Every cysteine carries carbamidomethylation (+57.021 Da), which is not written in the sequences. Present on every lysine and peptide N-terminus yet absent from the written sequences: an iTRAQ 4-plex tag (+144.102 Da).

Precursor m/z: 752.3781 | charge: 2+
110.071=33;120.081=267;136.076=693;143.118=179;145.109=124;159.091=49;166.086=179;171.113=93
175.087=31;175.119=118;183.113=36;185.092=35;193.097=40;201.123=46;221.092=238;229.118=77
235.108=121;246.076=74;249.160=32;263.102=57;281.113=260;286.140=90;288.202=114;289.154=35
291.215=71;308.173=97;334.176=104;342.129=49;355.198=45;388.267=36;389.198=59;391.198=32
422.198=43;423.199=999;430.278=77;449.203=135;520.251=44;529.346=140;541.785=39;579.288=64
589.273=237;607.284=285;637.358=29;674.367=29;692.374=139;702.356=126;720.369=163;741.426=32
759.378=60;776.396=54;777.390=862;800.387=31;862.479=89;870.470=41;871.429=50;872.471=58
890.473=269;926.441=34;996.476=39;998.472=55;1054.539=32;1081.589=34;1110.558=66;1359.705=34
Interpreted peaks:
y1 166.09
y2 281.11
b1 308.17
b2 423.20
b3 520.25
b4 607.28
b5 720.37
b6 777.39
b7 890.47
b9 1110.56
y2-H2O 263.10
b4-H2O 589.27
b5-H2O 702.36
b6-H2O 759.38
b7-H2O 872.47
a4 579.29
a5 692.37
a7 862.48
internal-IG-CO 143.12
internal-IG 171.11
internal-SI-H2O 183.11
internal-PS 185.09
internal-YG-CO 193.10
internal-SI 201.12
internal-YG 221.09
internal-LD 229.12
internal-GLD 286.14
internal-GIY 334.18
internal-PSIG 355.20
internal-GIYG 391.20
internal-YGLD 449.20
F immonium 120.08
Y immonium 136.08
tag ion 145.11
First choice: YDPSIGIYGLDF - 99%
Modifications: only the fixed ones; Chemical formula: C69[13C]3H102N13[15N]O21; Precursor mass error: +0.1 ppm; Cleavages seen: 10 of 11; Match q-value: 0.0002; Organism: Mus musculus

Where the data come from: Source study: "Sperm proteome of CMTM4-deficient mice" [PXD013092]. Organism(s): Mus musculus. The sample: material: sperm; itraq mix: Cmtm4 knockout and wild type. The protease used was trypsin. Instrument: Q Exactive.